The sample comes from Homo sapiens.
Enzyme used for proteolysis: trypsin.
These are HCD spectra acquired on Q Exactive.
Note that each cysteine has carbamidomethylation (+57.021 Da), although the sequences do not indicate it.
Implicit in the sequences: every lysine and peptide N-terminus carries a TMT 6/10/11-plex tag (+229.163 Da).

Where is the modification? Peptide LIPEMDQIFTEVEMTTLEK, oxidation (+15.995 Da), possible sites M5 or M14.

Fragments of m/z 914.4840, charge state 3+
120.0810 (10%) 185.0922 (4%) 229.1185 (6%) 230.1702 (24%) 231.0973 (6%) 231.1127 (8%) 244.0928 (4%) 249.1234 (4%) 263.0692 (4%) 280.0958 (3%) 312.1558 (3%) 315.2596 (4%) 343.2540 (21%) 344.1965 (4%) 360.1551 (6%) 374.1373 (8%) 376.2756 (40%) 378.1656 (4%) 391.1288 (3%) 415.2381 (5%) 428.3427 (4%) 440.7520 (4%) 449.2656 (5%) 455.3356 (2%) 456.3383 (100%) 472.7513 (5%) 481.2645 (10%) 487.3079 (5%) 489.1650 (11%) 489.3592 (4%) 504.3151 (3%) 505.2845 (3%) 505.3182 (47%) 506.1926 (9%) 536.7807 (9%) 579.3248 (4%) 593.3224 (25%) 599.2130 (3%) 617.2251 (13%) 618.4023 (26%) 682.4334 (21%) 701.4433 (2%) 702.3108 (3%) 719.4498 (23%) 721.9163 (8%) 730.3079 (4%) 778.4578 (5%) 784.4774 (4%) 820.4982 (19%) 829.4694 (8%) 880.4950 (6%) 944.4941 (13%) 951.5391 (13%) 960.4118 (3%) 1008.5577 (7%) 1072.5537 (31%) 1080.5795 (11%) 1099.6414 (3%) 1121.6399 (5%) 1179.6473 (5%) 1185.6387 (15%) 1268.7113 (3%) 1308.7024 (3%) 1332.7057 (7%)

The site turns out to be M5: LIPEM[Oxidation]DQIFTEVEMTTLEK. M5, not M14, is consistent with b(6) at 944.4941, b(7) at 1072.5537 and b(8) at 1185.6387.

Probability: 99%
What each peak is: 376.2756 [y(1)] | 505.3182 [y(2)] | 618.4023 [y(3)] | 719.4498 [y(4)] | 820.4982 [y(5)] | 951.5391 [y(6)] | 1080.5795 [y(7)] | 1179.6473 [y(8)] | 1308.7024 [y(9)] | 343.2540 [b(1)] | 456.3383 [b(2)] | 682.4334 [b(4)] | 829.4694 [b(5)] | 944.4941 [b(6)] | 1072.5537 [b(7)] | 1185.6387 [b(8)] | 1332.7057 [b(9)] | 487.3079 [y(2)-18] | 701.4433 [y(4)-18] | 880.4950 [b(6)-64] | 1008.5577 [b(7)-64] | 1121.6399 [b(8)-64] | 1268.7113 [b(9)-64] | 315.2596 [a(1)] | 428.3427 [a(2)] | 229.1185 [int(EV)] | 231.0973 [int(TE)] | 231.1127 [int(FT-18)] | 244.0928 [int(DQ)] | 249.1234 [int(FT)] | 263.0692 [int(M[Oxidation]D)] | 360.1551 [int(FTE-18)] | 374.1373 [int(PEM[Oxidation])] | 378.1656 [int(FTE)] | 391.1288 [int(M[Oxidation]DQ)] | 489.1650 [int(PEM[Oxidation]D)] | 617.2251 [int(PEM[Oxidation]DQ)] | 730.3079 [int(PEM[Oxidation]DQI)] | 120.0810 [Imm-F] | 230.1702 [whole tag]